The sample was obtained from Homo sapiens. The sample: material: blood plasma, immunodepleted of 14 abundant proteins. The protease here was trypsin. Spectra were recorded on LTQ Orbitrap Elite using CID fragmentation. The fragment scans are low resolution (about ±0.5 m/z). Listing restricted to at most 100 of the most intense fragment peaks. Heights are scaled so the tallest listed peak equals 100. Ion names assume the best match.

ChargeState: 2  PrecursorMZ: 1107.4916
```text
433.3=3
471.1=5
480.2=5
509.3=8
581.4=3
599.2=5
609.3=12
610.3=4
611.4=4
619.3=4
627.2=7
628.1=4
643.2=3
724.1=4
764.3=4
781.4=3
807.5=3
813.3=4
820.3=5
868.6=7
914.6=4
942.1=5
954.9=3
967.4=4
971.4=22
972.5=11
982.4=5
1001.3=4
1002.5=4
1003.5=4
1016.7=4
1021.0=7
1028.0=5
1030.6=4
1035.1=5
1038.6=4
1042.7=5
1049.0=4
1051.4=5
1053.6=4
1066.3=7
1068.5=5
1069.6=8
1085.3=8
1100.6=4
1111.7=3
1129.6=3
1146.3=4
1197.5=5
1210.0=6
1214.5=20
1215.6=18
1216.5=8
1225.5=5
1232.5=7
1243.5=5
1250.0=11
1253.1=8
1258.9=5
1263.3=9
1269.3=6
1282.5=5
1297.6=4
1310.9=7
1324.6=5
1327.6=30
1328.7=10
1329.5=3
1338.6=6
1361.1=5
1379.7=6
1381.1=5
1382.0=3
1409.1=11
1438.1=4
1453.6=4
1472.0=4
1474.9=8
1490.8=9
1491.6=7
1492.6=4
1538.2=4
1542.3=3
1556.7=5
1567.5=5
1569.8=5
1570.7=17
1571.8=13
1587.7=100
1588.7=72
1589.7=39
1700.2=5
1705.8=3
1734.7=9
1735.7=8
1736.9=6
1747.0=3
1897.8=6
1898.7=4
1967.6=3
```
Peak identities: 509.3 (y4), 971.4 (y8), 1214.5 (y10 +EN), 1327.6 (y11 +L), 1490.8 (y12 +Y), 1587.7 (y13 +P), 1734.7 (y14 +F), 1897.8 (y15 +Y), 480.2 (b3 +(+27.99)-KC(+57.02)Y), 627.2 (b4 +F), 1129.6 (b8), 1243.5 (b9 +N), 1705.8 (b13), 619.3 (y5-H2O), 1068.5 (y9-NH3), 1197.5 (y10-NH3), 1570.7 (y13-NH3), 609.3 (b4-H2O), 982.4 (b7-H2O), 1225.5 (b9-H2O), 1282.5 (b10-H2O), 599.2 (a4), 1215.6 (y10 M+1), 1328.7 (y11 M+1), 1571.8 (y13-NH3 M+1), 1588.7 (y13 M+1), 1735.7 (y14 M+1), 1898.7 (y15 M+1)
Rank 1: (+27.99)-KC(+57.02)YFPYLENGYNQNYGR
Confidence in the match: fairly high, 90%
Precursor error: +2.3 ppm
Matched intensity: 51%
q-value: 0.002